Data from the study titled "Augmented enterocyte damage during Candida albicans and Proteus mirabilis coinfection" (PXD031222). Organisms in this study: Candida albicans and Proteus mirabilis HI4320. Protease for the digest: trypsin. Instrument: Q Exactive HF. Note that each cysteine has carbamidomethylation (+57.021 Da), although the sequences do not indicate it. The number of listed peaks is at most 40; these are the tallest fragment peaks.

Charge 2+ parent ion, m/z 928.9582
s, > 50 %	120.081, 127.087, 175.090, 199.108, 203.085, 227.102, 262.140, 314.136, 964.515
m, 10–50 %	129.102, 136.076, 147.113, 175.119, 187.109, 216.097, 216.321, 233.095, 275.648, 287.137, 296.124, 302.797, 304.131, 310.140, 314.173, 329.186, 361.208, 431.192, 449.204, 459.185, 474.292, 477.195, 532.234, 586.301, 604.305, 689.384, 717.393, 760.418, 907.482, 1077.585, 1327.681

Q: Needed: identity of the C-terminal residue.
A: Lysine, K.

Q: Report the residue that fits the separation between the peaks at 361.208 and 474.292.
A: A gap of 113.084 fits leucine or isoleucine (L/I), residue mass 113.084.

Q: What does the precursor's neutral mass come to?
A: It is 1855.902 Da, since (m/z − 1.00728) × 2 gives that value.

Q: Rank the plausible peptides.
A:
- AMTPESYIGFASQLVDK [0.99]

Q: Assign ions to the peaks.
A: 120.081 immonium F, 129.102 y1-H2O, 136.076 immonium Y, 147.113 y1, 175.090 a2, 199.108 internal TP, 203.085 b2, 216.097 internal SQ, 227.102 internal PE, 233.095 internal MT, 262.140 y2, 287.137 internal ASQ, 296.124 internal PES-H2O, 304.131 b3, 314.136 internal PES, 361.208 y3, 474.292 y4, 477.195 internal PESY, 689.384 y6, 760.418 y7, 907.482 y8, 964.515 y9, 1077.585 y10, 1327.681 y12

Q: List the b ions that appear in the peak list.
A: b2 and b3.

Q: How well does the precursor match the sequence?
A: The theoretical m/z is 928.9586, which gives an error of -0.4 ppm.

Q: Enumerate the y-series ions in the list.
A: y1, y2, y3, y4, y6, y7, y8, y9, y10 and y12.

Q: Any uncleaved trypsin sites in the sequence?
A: Missed cleavages: none.